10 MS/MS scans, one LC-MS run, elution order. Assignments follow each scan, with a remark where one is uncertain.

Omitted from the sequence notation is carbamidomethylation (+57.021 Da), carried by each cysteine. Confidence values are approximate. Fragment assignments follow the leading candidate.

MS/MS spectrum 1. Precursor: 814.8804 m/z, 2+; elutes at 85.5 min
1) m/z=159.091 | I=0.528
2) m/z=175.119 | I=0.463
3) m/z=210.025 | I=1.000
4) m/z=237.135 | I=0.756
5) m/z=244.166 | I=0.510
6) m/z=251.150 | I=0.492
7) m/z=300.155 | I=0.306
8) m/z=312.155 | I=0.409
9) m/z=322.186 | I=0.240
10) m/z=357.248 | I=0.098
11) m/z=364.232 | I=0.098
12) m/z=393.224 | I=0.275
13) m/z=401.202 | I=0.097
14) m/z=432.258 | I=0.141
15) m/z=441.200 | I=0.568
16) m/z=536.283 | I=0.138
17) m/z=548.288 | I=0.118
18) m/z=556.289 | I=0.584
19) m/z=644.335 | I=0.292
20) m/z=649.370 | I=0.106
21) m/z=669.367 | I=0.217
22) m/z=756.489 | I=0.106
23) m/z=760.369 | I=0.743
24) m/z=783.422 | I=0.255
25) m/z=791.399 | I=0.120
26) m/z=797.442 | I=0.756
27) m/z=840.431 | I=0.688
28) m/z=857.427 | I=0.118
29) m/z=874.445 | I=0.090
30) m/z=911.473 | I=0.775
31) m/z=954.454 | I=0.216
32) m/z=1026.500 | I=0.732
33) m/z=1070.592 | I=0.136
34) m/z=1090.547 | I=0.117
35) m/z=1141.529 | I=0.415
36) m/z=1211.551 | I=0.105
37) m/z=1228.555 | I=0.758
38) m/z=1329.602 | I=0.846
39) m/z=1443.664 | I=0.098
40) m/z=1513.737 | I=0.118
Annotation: 175.119 -> y1; 322.186 -> y2; 393.224 -> y3; 556.289 -> y4; 669.367 -> y5; 783.422 -> y6; 840.431 -> y7; 911.473 -> y8; 1026.500 -> y9; 1141.529 -> y10; 1228.555 -> y11; 1329.602 -> y12; 1513.737 -> y14; 300.155 -> b3; 401.202 -> b4; 1211.551 -> y11-NH3
Rank 1: DAITSDDAGNIYAFR (99%)

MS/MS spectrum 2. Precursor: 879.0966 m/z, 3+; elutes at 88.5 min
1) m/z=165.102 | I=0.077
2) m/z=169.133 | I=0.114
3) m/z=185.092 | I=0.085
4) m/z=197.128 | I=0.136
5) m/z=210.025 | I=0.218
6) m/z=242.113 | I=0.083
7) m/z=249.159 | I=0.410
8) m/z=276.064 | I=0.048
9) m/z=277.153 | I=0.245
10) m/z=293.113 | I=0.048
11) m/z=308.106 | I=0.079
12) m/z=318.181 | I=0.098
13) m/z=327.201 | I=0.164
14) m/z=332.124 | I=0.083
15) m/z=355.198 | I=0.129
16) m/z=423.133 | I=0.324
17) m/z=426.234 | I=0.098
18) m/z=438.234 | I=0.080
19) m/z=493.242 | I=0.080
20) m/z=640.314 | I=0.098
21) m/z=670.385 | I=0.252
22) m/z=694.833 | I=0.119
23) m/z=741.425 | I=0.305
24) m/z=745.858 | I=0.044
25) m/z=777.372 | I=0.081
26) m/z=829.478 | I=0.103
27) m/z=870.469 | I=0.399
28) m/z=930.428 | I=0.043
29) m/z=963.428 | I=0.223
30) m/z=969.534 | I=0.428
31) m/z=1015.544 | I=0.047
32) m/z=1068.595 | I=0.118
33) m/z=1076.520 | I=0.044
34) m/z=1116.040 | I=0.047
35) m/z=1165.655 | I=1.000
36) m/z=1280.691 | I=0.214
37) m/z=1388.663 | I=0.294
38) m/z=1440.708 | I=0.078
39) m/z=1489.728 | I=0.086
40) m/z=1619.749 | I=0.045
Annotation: 493.242 -> y5; 640.314 -> y6; 777.372 -> y7; 963.428 -> y9; 1076.520 -> y10; 1388.663 -> y13; 694.833 -> y13++; 1489.728 -> y14; 277.153 -> b2; 1440.708 -> b14-H2O; 249.159 -> a2; 242.113 -> internal PSG; 355.198 -> internal PSGI; 426.234 -> internal PNTL
Rank 1: IYEPSGIASVETPNTLGEHFSGMAK (90%)

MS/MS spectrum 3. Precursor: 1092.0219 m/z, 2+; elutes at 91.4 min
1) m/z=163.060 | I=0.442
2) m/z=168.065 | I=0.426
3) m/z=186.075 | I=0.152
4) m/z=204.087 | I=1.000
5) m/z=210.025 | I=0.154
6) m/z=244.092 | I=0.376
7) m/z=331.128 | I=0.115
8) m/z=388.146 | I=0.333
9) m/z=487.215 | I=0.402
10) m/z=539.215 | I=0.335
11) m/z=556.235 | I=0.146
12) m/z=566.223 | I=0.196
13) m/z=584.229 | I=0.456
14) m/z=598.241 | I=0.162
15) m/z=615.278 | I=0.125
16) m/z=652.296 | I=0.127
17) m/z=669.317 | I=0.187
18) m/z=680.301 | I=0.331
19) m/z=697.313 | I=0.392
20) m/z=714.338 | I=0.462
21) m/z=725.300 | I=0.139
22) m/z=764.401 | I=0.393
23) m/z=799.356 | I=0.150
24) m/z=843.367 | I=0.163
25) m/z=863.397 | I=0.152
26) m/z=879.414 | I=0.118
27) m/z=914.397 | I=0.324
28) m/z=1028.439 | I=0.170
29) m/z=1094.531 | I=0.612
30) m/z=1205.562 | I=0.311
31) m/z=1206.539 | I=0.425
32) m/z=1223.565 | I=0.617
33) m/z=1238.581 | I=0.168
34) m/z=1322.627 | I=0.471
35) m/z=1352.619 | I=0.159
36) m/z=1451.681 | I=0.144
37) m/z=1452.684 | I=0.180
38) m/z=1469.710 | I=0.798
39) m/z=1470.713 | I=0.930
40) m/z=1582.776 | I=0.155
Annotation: 764.401 -> y8; 879.414 -> y9; 1094.531 -> y11; 1223.565 -> y12; 1322.627 -> y13; 1469.710 -> y14; 1582.776 -> y15; 487.215 -> b5; 714.338 -> b7; 1205.562 -> y12-H2O; 1206.539 -> y12-NH3; 1451.681 -> y14-H2O; 1452.684 -> y14-NH3; 584.229 -> b6-NH3; 697.313 -> b7-NH3; 244.092 -> internal NE; 388.146 -> internal GSNE; 1470.713 -> y14 13C
Rank 1: VGSNENIFVESQDHAGGPLNV (90%)

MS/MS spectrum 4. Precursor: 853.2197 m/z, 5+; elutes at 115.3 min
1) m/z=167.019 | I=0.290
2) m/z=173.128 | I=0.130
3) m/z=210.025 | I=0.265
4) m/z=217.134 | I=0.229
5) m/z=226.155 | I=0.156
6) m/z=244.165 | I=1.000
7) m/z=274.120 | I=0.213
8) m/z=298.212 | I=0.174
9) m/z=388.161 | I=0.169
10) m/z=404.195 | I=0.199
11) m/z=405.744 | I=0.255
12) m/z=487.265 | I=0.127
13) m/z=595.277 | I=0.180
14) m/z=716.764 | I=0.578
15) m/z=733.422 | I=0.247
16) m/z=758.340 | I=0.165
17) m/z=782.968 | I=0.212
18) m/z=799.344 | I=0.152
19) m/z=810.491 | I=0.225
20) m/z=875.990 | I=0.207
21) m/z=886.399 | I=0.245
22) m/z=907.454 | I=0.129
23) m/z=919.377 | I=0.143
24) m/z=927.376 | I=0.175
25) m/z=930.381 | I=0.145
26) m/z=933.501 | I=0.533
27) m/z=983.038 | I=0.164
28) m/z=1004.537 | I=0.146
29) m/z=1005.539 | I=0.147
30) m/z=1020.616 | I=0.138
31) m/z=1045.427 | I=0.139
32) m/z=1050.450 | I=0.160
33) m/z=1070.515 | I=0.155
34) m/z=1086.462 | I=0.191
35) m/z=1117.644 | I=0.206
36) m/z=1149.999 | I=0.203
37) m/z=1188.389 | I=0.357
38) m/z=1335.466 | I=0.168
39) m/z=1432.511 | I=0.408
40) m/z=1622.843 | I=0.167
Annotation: 244.165 -> y2; 733.422 -> y13++; 875.990 -> y16++; 933.501 -> y17++; 983.038 -> y18++; 388.161 -> b3; 799.344 -> b6; 930.381 -> b7; 226.155 -> y2-H2O
Rank 1: YSHYFTMDNGEQEIHVFAQVN[Deamidated]GEVNLDALREPISIPK (45%); else YSHYFTMDN[Deamidated]GEQEIHVFAQVNGEVNLDALREPISIPK (35%)
The site of the modification is ambiguous.

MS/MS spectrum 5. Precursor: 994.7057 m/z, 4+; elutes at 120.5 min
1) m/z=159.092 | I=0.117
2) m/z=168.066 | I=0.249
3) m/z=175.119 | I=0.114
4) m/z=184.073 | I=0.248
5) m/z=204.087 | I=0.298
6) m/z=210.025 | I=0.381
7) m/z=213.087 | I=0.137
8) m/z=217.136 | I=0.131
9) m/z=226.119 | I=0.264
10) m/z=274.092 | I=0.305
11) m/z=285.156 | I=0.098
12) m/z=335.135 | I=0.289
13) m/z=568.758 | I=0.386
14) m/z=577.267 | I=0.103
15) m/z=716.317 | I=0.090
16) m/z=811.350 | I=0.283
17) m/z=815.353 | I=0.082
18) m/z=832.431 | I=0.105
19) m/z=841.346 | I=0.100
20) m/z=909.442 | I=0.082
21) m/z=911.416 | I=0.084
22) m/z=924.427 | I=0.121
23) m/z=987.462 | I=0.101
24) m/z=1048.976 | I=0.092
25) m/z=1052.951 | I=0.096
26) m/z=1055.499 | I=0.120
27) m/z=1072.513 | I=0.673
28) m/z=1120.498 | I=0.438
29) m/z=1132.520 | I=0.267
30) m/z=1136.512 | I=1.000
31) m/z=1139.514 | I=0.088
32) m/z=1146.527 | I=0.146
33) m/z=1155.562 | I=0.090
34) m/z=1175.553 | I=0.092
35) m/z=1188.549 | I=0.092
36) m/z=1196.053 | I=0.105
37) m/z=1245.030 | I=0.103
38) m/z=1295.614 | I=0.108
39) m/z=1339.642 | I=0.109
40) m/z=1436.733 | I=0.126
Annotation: 577.267 -> y5; 811.350 -> y7; 924.427 -> y8; 1136.512 -> y10; 568.758 -> y10++; 716.317 -> b6; 987.462 -> b17++; 1146.527 -> b20++; 1196.053 -> b21++; 1072.513 -> y10-CH4SO; 1048.976 -> y19-NH3++; 1339.642 -> y24-H2O++; 285.156 -> internal ING; 335.135 -> internal YGN
Rank 1: VDKEDEAFQESNLMHSINGFVYGNLPDLSM[Oxidation]CVGNK via the M+2 peak (40%); else VDKEDEAFQESNLMHSINGFVYGN[Deamidated]LPDLSM[Oxidation]CVGNK via the M+1 peak (15%)
Deamidation and a 13C precursor both add about 1 Da.

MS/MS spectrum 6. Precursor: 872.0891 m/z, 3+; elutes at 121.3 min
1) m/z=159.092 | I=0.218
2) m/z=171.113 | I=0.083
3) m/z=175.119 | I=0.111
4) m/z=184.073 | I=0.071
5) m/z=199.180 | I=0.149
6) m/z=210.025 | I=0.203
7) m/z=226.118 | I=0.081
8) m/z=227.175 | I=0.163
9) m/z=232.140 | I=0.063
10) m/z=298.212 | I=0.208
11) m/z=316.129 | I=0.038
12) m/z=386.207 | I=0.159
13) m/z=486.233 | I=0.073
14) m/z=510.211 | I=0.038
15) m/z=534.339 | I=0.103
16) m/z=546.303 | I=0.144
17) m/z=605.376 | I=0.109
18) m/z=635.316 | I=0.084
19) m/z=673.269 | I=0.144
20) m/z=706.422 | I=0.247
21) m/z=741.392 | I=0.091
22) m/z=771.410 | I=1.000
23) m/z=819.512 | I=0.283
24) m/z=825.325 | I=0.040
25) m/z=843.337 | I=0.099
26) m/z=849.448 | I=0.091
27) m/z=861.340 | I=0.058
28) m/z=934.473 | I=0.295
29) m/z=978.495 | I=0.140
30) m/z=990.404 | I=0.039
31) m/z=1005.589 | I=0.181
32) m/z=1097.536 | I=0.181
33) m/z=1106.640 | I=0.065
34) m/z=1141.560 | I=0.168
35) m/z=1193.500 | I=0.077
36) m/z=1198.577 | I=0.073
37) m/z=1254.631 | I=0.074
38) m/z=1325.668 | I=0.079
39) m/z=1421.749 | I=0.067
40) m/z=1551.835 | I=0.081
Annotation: 175.119 -> y1; 534.339 -> y4; 605.376 -> y5; 706.422 -> y6; 819.512 -> y7; 1005.589 -> y8; 1106.640 -> y9; 1421.749 -> y13; 510.211 -> b5; 673.269 -> b6; 861.340 -> b8; 1193.500 -> b11; 843.337 -> b8-H2O; 990.404 -> b9-H2O; 159.092 -> imm W
Rank 1: HFD[Dehydrated]GAYSTFGQGSGNTWLTAFVLR (35%)

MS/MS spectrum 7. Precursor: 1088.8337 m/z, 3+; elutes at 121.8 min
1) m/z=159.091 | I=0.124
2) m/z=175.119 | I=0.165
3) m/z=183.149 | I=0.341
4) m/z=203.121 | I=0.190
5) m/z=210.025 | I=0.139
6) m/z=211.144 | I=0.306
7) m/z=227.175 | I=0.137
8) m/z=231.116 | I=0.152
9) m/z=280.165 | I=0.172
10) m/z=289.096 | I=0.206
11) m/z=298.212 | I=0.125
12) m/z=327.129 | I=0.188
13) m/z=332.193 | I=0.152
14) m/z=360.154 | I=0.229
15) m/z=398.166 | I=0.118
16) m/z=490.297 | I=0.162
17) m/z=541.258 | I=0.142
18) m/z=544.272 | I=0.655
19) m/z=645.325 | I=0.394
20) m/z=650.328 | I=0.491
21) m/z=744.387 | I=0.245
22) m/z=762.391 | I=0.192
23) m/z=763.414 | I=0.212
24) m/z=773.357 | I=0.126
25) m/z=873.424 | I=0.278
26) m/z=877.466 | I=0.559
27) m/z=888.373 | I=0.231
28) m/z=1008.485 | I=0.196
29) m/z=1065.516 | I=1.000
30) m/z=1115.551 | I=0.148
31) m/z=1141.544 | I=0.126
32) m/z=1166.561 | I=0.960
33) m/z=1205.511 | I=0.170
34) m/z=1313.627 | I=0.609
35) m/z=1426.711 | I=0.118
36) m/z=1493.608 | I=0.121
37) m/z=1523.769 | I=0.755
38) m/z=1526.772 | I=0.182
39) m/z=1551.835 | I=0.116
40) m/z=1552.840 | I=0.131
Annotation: 175.119 -> y1; 490.297 -> y4; 650.328 -> y5; 763.414 -> y6; 1008.485 -> y8; 1065.516 -> y9; 1166.561 -> y10; 1313.627 -> y11; 1426.711 -> y12; 1523.769 -> y13; 762.391 -> y13++; 231.116 -> b2; 203.121 -> a2; 183.149 -> internal PL-CO; 211.144 -> internal PL; 289.096 -> internal CQ; 541.258 -> internal PSIGEG
Rank 1: MVPSIGEGM[Oxidation]TDSTECQPLFTGMNICTTLR via the M+2 peak (75%); else M[Oxidation]VPSIGEGMTDSTECQPLFTGMNICTTLR via the M+2 peak (10%)
The site of the modification is ambiguous.

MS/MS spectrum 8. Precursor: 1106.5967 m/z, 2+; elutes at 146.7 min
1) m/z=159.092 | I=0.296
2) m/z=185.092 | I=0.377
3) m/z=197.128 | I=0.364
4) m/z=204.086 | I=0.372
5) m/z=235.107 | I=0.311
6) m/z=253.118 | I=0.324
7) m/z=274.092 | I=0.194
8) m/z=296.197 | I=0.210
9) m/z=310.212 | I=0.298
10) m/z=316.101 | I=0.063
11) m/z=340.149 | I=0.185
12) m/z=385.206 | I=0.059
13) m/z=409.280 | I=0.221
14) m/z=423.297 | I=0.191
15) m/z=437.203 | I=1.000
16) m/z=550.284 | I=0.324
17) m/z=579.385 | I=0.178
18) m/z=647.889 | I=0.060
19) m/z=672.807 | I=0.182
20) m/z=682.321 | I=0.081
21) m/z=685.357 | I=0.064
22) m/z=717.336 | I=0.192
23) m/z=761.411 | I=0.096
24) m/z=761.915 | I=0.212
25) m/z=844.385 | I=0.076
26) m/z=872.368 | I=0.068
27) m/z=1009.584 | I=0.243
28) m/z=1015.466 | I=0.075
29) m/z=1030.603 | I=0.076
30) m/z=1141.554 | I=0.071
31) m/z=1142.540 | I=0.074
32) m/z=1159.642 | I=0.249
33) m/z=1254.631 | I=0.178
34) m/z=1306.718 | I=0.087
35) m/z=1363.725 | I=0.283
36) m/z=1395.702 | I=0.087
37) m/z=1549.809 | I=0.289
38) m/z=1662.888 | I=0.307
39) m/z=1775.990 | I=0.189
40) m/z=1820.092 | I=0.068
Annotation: 253.118 -> y2; 340.149 -> y3; 437.203 -> y4; 550.284 -> y5; 717.336 -> y12++; 197.128 -> b2; 296.197 -> b3; 409.280 -> b4; 579.385 -> b6; 1030.603 -> b10; 1159.642 -> b11; 1306.718 -> b12; 1363.725 -> b13; 1549.809 -> b14; 1662.888 -> b15; 1775.990 -> b16; 235.107 -> y2-H2O; 185.092 -> internal PS; 310.212 -> internal PVL; 385.206 -> internal LPSS; 423.297 -> internal PVLL; 159.092 -> imm W
Rank 1: VPVLLGVTNHEFGWILPSSF (99%)

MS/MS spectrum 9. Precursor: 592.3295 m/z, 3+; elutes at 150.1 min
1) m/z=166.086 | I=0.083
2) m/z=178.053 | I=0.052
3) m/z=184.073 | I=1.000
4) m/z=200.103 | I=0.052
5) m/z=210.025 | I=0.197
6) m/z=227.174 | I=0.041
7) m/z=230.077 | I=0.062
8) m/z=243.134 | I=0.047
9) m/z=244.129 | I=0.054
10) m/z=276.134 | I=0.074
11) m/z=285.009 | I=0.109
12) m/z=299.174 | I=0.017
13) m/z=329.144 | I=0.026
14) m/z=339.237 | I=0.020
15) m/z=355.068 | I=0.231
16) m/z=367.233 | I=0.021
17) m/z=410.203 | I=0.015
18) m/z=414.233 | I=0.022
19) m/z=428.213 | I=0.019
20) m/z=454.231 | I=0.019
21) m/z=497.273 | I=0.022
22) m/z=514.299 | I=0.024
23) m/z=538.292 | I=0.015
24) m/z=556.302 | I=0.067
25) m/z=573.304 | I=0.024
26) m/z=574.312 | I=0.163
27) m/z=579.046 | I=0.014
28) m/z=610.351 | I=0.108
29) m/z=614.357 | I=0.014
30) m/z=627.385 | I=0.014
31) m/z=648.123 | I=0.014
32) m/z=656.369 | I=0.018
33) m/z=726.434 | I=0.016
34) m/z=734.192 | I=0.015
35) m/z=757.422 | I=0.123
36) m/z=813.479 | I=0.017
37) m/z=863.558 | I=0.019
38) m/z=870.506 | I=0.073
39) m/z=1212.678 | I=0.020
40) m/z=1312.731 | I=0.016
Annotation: 166.086 -> y1; 244.129 -> b2; 497.273 -> b5; 610.351 -> b6; 757.422 -> b7; 870.506 -> b8; 656.369 -> b12++; 276.134 -> y2-H2O
Rank 1: KDPVGLFLLDNVVAQF (99%)

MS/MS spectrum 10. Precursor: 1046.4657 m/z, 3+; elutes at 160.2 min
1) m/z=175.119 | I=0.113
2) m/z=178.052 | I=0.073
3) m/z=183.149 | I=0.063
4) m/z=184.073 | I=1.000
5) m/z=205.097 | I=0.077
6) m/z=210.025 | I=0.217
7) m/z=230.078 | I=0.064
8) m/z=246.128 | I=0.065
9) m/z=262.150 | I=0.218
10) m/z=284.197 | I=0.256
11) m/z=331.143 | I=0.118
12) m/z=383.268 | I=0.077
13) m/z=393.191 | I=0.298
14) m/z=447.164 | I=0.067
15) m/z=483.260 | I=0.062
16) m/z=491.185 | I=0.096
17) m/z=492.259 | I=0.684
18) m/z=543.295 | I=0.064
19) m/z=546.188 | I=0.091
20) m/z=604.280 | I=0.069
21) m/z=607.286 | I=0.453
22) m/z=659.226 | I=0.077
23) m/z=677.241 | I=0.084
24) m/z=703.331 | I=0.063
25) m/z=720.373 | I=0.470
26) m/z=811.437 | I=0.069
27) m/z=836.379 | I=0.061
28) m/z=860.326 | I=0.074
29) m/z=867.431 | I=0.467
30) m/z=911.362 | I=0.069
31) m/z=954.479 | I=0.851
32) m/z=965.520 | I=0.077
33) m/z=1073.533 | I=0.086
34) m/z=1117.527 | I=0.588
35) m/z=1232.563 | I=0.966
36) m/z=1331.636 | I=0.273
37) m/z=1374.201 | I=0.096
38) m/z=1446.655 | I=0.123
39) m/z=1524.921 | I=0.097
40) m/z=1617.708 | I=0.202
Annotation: 175.119 -> y1; 262.150 -> y2; 393.191 -> y3; 492.259 -> y4; 607.286 -> y5; 720.373 -> y6; 867.431 -> y7; 954.479 -> y8; 1117.527 -> y9; 1232.563 -> y10; 1331.636 -> y11; 1446.655 -> y12; 1617.708 -> y14; 546.188 -> b6; 703.331 -> y6-NH3; 205.097 -> internal GF; 230.078 -> internal ND; 331.143 -> internal CLG
Rank 1: DAMGGNM[Oxidation]SLFCLGFGNDVDYSFLDVMSR via the M+3 peak (60%); else DAM[Oxidation]GGNMSLFCLGFGNDVDYSFLDVMSR via the M+3 peak (25%)
The site of the modification is ambiguous.

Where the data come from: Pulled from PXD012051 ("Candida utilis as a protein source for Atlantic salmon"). Species: Salmo salar. Sample details: material: blood plasma. Protease for the digest: trypsin. Instrument = Q Exactive.